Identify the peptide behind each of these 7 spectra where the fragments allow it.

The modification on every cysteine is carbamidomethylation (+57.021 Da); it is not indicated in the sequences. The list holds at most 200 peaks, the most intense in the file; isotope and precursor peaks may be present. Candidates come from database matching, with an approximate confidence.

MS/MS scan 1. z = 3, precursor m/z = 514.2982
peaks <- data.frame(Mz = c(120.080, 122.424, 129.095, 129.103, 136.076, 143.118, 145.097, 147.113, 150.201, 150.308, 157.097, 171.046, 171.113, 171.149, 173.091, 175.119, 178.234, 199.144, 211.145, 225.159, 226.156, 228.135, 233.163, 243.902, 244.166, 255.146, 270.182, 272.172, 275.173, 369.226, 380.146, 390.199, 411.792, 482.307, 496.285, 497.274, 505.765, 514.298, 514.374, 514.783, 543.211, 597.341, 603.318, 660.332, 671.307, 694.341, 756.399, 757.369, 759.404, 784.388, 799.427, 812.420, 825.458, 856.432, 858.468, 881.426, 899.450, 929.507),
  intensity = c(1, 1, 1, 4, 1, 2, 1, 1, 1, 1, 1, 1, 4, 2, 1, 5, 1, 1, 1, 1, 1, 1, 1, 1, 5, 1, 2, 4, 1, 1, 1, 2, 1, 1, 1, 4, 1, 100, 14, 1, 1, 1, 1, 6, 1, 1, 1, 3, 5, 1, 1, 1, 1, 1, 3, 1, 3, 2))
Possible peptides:
* VAAAVSLAVRVAEER - 60%
Fragment matches: [(514.30, "prec^3+"), (759.40, "y(6)"), (175.12, "y(1)"), (171.11, "b(2)"), (858.47, "y(7)"), (143.12, "a(2)"), (929.51, "y(8)"), (603.32, "y(5)")]

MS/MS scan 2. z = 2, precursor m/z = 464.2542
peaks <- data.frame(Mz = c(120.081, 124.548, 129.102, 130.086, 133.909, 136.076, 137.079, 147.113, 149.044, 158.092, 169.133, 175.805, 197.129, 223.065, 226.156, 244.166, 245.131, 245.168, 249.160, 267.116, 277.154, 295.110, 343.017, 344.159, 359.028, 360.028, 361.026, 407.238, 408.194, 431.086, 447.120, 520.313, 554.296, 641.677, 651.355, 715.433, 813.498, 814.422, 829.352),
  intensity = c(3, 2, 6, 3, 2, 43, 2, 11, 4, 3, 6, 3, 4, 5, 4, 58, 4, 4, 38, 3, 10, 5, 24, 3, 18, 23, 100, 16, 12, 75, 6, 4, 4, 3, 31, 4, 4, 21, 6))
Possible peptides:
* LYMLYPK - 85%
Fragment matches: [(244.17, "y(2)"), (136.08, "immonium Y"), (249.16, "a(2)"), (651.36, "y(5)"), (814.42, "y(6)"), (408.19, "b(3)"), (147.11, "y(1)"), (277.15, "b(2)"), (129.10, "y(1)-18"), (295.11, "int YM"), (245.13, "int ML"), (226.16, "y(2)-18"), (520.31, "y(4)"), (245.17, "y(2) iso1"), (267.12, "int YM-28"), (130.09, "y(1)-17"), (137.08, "immonium Y iso1")]

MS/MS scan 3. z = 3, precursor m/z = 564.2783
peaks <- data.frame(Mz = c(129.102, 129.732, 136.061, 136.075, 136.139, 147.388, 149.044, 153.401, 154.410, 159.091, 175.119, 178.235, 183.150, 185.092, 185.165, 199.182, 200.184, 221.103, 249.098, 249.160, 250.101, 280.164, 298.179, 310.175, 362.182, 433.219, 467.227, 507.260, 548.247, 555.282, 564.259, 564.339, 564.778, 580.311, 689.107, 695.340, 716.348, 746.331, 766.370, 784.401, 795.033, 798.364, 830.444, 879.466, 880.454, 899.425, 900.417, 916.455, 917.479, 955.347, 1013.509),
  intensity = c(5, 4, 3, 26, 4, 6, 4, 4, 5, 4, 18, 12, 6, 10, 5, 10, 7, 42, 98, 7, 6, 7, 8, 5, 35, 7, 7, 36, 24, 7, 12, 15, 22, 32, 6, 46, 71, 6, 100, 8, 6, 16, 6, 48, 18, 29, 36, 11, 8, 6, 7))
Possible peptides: unassigned

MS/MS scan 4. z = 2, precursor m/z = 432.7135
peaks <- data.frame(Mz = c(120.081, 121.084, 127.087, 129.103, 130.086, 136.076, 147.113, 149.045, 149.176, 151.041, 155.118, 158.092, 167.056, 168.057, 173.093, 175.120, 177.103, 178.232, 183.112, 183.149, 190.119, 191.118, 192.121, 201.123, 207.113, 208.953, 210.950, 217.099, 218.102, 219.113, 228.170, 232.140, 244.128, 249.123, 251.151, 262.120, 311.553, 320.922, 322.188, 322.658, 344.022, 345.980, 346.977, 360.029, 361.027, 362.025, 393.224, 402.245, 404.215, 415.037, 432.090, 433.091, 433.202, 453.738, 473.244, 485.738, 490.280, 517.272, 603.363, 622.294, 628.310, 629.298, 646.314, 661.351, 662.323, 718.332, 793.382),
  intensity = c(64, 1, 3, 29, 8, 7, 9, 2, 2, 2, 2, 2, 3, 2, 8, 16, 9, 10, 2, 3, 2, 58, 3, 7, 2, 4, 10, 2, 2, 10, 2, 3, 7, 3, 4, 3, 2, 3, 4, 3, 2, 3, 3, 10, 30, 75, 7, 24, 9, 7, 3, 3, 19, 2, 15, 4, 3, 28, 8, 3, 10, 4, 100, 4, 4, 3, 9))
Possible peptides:
* AFEDNIR - 85%
Fragment matches: [(646.31, "y(5)"), (120.08, "immonium F"), (191.12, "a(2)"), (517.27, "y(4)"), (402.25, "y(3)"), (175.12, "y(1)"), (628.31, "y(5)-18"), (219.11, "b(2)"), (793.38, "y(6)"), (192.12, "a(2) iso1"), (158.09, "y(1)-17"), (121.08, "immonium F iso1")]

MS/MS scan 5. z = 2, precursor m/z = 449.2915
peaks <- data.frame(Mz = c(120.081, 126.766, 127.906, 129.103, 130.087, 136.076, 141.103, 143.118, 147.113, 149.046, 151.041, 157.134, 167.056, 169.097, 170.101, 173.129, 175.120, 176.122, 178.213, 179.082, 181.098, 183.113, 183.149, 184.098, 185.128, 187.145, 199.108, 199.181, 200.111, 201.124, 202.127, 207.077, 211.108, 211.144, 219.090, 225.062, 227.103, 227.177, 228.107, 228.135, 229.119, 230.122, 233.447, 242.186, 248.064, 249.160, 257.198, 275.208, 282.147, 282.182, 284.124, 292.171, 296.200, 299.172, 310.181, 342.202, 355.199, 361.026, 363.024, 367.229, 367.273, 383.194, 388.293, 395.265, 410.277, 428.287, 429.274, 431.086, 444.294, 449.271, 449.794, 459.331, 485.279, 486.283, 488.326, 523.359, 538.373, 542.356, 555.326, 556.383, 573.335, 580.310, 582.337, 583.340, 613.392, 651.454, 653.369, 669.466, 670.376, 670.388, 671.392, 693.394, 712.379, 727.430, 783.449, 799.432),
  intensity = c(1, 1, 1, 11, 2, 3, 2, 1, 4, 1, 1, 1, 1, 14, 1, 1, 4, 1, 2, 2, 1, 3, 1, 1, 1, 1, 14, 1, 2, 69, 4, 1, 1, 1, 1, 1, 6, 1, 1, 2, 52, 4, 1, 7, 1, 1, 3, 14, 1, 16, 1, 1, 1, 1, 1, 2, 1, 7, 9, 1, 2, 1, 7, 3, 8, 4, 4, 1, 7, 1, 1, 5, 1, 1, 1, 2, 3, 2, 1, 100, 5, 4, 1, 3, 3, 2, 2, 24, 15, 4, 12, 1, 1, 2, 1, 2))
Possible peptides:
* DLLPAIKK - 98%
Fragment matches: [(556.38, "y(5)"), (201.12, "a(2)"), (229.12, "b(2)"), (669.47, "y(6)"), (282.18, "int LPA"), (169.10, "int PA"), (275.21, "y(2)"), (129.10, "y(1)-18"), (410.28, "int PAIK"), (388.29, "y(3)"), (242.19, "int IK"), (459.33, "y(4)"), (202.13, "a(2) iso1"), (230.12, "b(2) iso1"), (147.11, "y(1)"), (257.20, "y(2)-18"), (395.27, "int LLPA"), (342.20, "b(3)"), (141.10, "int PA-28"), (130.09, "y(1)-17"), (199.18, "int LL-28"), (211.14, "int LP"), (170.10, "int PA iso1"), (183.15, "int LP-28"), (211.11, "b(2)-18"), (157.13, "int AI-28"), (185.13, "int AI"), (227.18, "int LL")]

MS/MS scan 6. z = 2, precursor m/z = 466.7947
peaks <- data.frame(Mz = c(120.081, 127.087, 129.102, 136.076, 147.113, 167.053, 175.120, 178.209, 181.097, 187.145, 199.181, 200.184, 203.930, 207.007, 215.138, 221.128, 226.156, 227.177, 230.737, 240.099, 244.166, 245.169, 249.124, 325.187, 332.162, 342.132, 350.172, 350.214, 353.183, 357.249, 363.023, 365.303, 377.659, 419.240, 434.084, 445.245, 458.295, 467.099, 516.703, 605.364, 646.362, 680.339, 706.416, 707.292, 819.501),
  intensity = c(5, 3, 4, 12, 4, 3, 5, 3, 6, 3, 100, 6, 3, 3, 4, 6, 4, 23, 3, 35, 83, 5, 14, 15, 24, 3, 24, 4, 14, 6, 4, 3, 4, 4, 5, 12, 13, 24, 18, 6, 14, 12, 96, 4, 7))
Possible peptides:
* LITFTLPK - 99%
Fragment matches: [(199.18, "a(2)"), (706.42, "y(6)"), (244.17, "y(2)"), (332.16, "int TFT-18"), (350.17, "int TFT"), (227.18, "b(2)"), (249.12, "int TF"), (458.30, "y(4)"), (819.50, "y(7)"), (221.13, "int TF-28"), (605.36, "y(5)"), (357.25, "y(3)"), (200.18, "a(2) iso1"), (120.08, "immonium F"), (245.17, "y(2) iso1"), (129.10, "y(1)-18"), (226.16, "y(2)-18"), (147.11, "y(1)"), (215.14, "int IT"), (187.15, "int IT-28")]

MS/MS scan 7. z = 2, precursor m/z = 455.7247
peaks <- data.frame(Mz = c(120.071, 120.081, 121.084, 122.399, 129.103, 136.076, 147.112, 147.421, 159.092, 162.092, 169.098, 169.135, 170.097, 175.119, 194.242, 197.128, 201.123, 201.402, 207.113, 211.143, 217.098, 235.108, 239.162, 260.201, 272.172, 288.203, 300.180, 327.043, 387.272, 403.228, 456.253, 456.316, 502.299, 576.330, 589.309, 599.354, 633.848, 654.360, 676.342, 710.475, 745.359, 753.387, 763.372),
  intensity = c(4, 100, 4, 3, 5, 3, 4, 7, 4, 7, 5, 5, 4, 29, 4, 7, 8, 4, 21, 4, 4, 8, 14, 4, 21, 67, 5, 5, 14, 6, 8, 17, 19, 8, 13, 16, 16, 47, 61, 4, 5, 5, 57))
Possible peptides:
* FSSWDLR - 80%
* FSSWDIR - 20%
The I/L forms fit the peaks equally well.
Fragment matches, taking the likeliest candidate: [(120.08, "immonium F"), (288.20, "y(2)"), (676.34, "y(5)"), (763.37, "y(6)"), (175.12, "y(1)"), (207.11, "a(2)"), (589.31, "y(4)"), (235.11, "b(2)"), (403.23, "y(3)"), (745.36, "y(6)-18"), (217.10, "b(2)-18"), (159.09, "immonium W"), (121.08, "immonium F iso1")]

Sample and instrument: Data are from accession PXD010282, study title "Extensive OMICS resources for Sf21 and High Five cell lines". Species listed for the study: Spodoptera frugiperda and Trichoplusia ni. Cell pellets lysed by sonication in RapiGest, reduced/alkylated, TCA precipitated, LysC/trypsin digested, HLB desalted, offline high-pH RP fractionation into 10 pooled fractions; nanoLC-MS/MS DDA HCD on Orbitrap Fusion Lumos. The proteins had been digested by trypsin. Fragment peaks have been charge-reduced to 1+ wherever their charge could be determined.